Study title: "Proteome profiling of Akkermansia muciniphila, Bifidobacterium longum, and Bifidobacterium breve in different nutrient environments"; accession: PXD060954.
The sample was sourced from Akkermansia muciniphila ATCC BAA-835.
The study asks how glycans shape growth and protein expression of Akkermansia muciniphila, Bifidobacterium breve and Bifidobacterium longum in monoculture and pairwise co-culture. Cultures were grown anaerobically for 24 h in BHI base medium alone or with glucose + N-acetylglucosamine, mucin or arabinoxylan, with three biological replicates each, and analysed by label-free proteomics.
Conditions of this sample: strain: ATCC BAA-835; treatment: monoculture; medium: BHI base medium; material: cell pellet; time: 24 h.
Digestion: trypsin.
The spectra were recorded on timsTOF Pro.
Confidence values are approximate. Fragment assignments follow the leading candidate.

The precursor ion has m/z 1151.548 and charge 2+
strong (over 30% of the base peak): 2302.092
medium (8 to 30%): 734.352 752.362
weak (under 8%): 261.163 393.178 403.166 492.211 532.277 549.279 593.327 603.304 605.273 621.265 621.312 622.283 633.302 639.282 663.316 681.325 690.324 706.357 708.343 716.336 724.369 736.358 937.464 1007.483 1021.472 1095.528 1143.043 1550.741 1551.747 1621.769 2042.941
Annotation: y3 393.178, y5 622.283, y8 937.464, y10 1095.528, y15 1550.741, y16 1621.769, y20(2+) 1021.472, b6 681.325, b7 752.362, b10 1007.483, y13-NH3(2+) 690.324, b5-H2O 532.277, b6-H2O 663.316, b7-H2O 734.352, a7 724.369, precursor-NH3(2+) 1143.043, precursor 2302.092, y15 M+1 1551.747
Proposed sequence: FLSTTMAPGTAEGTTTITQDMK
Estimated probability: 90%
Mods: none
Elemental formula: C97H160N24O36S2
Calculated mass: 2301.0868 Da
Backbone bonds with an ion: 8 of 21
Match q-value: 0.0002
Source protein: Outer membrane autotransporter barrel domain protein (Amuc_0687, B2UPY9)
Organism: Akkermansia muciniphila
Specificity: one end was not made by the enzyme
Order taken from the database: F1-L2, S3-M6, P8-T10, A11-E12, G13-T14, T15-I17, T18-Q19, D20-K22